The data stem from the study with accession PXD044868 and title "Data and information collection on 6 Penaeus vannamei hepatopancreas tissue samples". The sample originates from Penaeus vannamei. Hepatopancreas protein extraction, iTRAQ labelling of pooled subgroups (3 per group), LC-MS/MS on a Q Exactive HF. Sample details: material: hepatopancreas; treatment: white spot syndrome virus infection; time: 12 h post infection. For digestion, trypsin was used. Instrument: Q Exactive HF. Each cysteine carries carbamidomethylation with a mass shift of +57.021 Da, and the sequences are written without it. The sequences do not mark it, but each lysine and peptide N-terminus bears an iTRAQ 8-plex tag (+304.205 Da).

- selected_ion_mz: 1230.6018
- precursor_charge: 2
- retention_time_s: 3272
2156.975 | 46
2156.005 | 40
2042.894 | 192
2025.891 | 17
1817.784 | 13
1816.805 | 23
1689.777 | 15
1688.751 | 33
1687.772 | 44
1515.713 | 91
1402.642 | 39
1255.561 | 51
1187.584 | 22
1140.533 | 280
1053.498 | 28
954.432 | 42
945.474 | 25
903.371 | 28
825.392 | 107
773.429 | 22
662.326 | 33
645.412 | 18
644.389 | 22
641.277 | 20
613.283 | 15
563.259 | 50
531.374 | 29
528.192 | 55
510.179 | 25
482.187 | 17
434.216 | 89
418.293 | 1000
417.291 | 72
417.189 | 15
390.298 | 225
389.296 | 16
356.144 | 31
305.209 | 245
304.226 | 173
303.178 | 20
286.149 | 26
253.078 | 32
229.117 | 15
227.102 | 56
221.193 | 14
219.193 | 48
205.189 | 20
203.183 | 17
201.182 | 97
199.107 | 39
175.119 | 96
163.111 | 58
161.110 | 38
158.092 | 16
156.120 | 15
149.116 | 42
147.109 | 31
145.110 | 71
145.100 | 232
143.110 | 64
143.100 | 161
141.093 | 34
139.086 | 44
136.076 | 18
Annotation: 175.119 = y1+ +R, 303.178 = y2+ +Q, 434.216 = y3+ +M, 563.259 = y4+ +E, 662.326 = y5+ +V, 825.392 = y6+ +Y, 954.432 = y7+ +E, 1053.498 = y8+ +V, 1140.533 = y9+ +S, 1255.561 = y10+ +D, 1402.642 = y11+ +F, 1515.713 = y12+ +L, 1687.772 = y14+ +GD, 1816.805 = y15+ +E, 2042.894 = y17+ +PE, 418.293 = b1+ +L, 644.389 = b3+ +PE, 773.429 = b4+ +E, 945.474 = b6+ +GD, 158.092 = y1-NH3+, 286.149 = y2-NH3+, 417.189 = y3-NH3+, 2025.891 = y17-NH3+, 390.298 = a1+, 199.107 = internal PE-CO, 227.102 = internal PE, 229.117 = internal DL, 356.144 = internal PEE, 528.192 = internal PEEGD, 641.277 = internal PEEGDL, 136.076 = immonium Y
Interpretation: LPEEGDLFDSVEYVEMQR (confidence 0.99)
Monoisotopic mass: 2459.1833 Da
Mass error: +2.3 ppm
Explained intensity: 60%
Bond coverage: 15 of 17
Protein: Putative E1b-55kD-associated protein (C7M84_014819, A0A3R7SMF4)
Protein's organism: Penaeus vannamei
Residues whose order the peaks leave open: P2-E3, G5-D6